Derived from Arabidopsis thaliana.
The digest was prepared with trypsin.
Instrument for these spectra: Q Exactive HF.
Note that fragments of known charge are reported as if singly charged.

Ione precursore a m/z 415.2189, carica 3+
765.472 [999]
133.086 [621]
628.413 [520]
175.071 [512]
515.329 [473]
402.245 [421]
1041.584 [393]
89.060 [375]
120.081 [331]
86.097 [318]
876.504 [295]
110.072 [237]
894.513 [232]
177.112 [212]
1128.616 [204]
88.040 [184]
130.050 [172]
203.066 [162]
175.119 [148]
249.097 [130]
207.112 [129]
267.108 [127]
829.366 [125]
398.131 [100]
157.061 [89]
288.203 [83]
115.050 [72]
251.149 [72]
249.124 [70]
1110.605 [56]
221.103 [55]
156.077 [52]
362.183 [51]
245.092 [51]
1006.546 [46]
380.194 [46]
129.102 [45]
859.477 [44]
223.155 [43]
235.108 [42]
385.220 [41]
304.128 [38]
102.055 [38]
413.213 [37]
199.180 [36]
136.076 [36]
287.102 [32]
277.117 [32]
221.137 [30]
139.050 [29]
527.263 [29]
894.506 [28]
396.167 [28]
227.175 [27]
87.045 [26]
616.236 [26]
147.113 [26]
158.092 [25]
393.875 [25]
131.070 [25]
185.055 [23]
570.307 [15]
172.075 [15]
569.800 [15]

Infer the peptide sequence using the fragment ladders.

Precursor neutral mass is 1242.635 Da (m/z 415.2189, charge state 3+).

In the y series, reading runs from the C-terminus and begins at water plus a proton (19.018):
y1 175.119: +156.101 = R
y2 288.203: +113.084 = L/I
y3 402.245: +114.042 = N
y4 515.329: +113.084 = L/I
y5 628.413: +113.084 = L/I
y6 765.472: +137.059 = H
y7 894.513: +129.041 = E
y8 1041.584: +147.071 = F
y9 1128.616: +87.032 = S
Subtracting the last y ion from MH+: 115.03 = D

Reading the b ions from the N-terminus, with a proton (1.007) as the start:
b2 203.066: +202.059 = a gap that may be A + M, or D + S (this step gives no order)
b 616.236: +413.170 = a gap (residues unknown)

The match is the peptide DSFEHLINLR. Its calculated mass is 1242.636 Da. Note that the steps do not separate L from I.

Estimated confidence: confident
Assigned peaks:
| m/z | ion |
|---|---|
| 175.12 | y(1) |
| 288.20 | y(2) |
| 402.25 | y(3) |
| 515.33 | y(4) |
| 628.41 | y(5) |
| 765.47 | y(6) |
| 894.51 | y(7) |
| 1041.58 | y(8) |
| 1128.62 | y(9) |
| 203.07 | b(2) |
| 616.24 | b(5) |
| 158.09 | y(1)-NH3 |
| 385.22 | y(3)-NH3 |
| 876.50 | y(7)-H2O |
| 1110.61 | y(9)-H2O |
| 185.06 | b(2)-H2O |
| 88.04 | a(1) |
| 175.07 | a(2) |
| 199.18 | internal-LI-CO |
| 207.11 | internal-SF-CO |
| 223.16 | internal-HL-CO |
| 227.18 | internal-LI |
| 235.11 | internal-SF |
| 249.10 | internal-EH-H2O |
| 249.12 | internal-FE-CO |
| 251.15 | internal-HL |
| 267.11 | internal-EH |
| 277.12 | internal-FE |
| 362.18 | internal-EHL-H2O |
| 380.19 | internal-EHL |
| 527.26 | internal-FEHL |
| 86.10 | imm. L/I |
| 102.06 | imm. E |
| 110.07 | imm. H |
| 120.08 | imm. F |